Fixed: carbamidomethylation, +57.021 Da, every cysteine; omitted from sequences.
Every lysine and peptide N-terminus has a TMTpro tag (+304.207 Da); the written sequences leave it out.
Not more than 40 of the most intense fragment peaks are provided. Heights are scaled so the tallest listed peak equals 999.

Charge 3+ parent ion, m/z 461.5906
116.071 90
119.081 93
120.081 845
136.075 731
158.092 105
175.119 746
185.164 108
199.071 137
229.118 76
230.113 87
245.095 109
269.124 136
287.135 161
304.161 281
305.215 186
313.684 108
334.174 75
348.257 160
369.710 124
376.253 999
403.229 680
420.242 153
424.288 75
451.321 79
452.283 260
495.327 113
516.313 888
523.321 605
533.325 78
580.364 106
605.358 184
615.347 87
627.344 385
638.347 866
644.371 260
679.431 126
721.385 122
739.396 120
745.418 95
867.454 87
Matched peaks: y(1) 175.119, y(2) 304.161, y(3) 403.229, y(4) 516.313, y(5) 644.371, y(6) 745.418, b(1) 376.253, b(2) 523.321, b(3) 638.347, b(4) 739.396, b(5) 867.454, y(1)-17 158.092, y(2)-17 287.135, y(5)-17 627.344, y(5)-18^2+ 313.684, b(4)-18 721.385, a(1) 348.257, a(2) 495.327, int VE 229.118, int TQ 230.113, imm(F) 120.081, whole tag 305.215
Match: AFDTQLVER, 0.99
Elemental formula: C55[13C]7H100N14[15N]2O19; Calculated monoisotopic mass: 1381.7526 Da; Precursor error: -1.9 ppm; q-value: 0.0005; Species: Homo sapiens; Measured neutral mass: 1381.750 Da

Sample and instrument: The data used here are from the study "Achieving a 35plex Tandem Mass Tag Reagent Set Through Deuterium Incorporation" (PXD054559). The sample comes from Homo sapiens. The sample: material: cells. The digest was prepared with trypsin. Method used for fragmentation: HCD.